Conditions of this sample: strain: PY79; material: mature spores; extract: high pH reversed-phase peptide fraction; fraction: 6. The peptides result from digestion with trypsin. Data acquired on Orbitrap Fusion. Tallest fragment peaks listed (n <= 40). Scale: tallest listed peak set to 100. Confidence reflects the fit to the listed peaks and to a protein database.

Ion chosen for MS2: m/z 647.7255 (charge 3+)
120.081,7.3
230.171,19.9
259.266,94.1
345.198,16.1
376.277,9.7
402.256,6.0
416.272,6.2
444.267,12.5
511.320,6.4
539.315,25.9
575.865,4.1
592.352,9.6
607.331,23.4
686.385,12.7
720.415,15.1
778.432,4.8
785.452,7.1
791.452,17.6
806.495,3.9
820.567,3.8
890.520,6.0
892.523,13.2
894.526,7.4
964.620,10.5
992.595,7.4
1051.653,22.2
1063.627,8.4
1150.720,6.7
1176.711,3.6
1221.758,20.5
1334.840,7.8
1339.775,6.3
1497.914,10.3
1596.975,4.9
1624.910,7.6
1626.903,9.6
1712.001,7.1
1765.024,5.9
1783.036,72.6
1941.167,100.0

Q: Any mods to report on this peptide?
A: Yes, the peptide has a TMT 6/10/11-plex tag on the N-terminus, a TMT 6/10/11-plex tag on K11 and a TMT 6/10/11-plex tag on K12.

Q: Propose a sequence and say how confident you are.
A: (+229.16)-DVYIAVSGSSK(+229.16)K(+229.16), 0.99

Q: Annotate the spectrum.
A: 376.277 (y1), 820.567 (y3), 964.620 (y5), 1051.653 (y6), 1150.720 (y7), 575.865 (y7^2), 1221.758 (y8), 1334.840 (y9), 1497.914 (y10), 1596.975 (y11), 345.198 (b1), 444.267 (b2), 607.331 (b3), 720.415 (b4), 791.452 (b5), 890.520 (b6), 416.272 (a2), 1941.167 (p), 230.171 (whole tag)
Apparently also in the isolation window: (+229.16)-TAHFVM(+15.99)TGAWSEK(+229.16), charge 3, m/z 647.01; its peaks: 402.256 (b2), 539.315 (b3), 592.352 (y3), 686.385 (b4), 778.432 (y4), 785.452 (b5)